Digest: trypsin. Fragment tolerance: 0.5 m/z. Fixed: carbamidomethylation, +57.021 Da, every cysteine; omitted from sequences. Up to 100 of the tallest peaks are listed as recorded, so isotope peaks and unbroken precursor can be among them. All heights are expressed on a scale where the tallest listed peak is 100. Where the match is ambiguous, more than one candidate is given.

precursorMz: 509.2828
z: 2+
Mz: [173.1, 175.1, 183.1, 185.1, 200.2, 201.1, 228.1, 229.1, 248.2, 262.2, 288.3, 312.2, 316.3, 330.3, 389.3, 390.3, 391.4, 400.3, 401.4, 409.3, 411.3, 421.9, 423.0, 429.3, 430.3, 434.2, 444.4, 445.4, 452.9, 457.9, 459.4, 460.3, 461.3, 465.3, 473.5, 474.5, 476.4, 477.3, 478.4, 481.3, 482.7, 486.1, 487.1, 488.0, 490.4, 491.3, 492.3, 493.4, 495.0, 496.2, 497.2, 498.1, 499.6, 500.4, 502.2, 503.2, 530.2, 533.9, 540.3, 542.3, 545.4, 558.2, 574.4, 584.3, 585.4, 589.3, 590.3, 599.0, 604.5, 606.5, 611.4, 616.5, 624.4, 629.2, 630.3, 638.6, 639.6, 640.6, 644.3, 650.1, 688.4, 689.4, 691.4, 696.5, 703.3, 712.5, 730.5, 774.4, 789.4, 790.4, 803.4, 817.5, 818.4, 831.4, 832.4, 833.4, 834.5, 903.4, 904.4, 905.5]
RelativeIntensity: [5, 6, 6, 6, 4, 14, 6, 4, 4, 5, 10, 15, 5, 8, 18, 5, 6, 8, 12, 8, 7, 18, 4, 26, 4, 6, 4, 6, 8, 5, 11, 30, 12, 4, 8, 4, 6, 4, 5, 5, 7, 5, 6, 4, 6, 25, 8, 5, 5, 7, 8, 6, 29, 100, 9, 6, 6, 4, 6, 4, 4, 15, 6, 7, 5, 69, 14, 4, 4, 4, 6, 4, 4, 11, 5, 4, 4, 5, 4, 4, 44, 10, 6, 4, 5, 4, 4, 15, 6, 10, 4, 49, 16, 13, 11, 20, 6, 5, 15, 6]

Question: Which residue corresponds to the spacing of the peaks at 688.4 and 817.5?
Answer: The residue mass of glutamate (E) is 129.0, which matches the gap of 129.1.

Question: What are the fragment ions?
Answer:
mz,ion
173.1,a2+
175.1,y1+
183.1,b2-H2O+
201.1,b2+
288.3,y2+
312.2,b3-H2O+
330.3,b3+
389.3,y3+
390.3,y3+ isotope
409.3,y7++
411.3,b4-H2O+
429.3,b4+
430.3,b4+ isotope
452.9,y8++
460.3,y4+
461.3,y4+ isotope
500.4,precursor-H2O++
540.3,b5-H2O+
558.2,b5+
589.3,y5+
590.3,y5+ isotope
611.4,b6-H2O+
629.2,b6+
630.3,b6+ isotope
688.4,y6+
689.4,y6+ isotope
817.5,y7+
818.4,y7+ isotope
904.4,y8+
905.5,y8+ isotope

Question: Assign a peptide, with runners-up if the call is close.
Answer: LSEVEATLR, 99%

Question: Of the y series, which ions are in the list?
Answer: y1, y2, y3, y4, y5, y6, y7 and y8.

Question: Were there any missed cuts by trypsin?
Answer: Missed cleavages: none.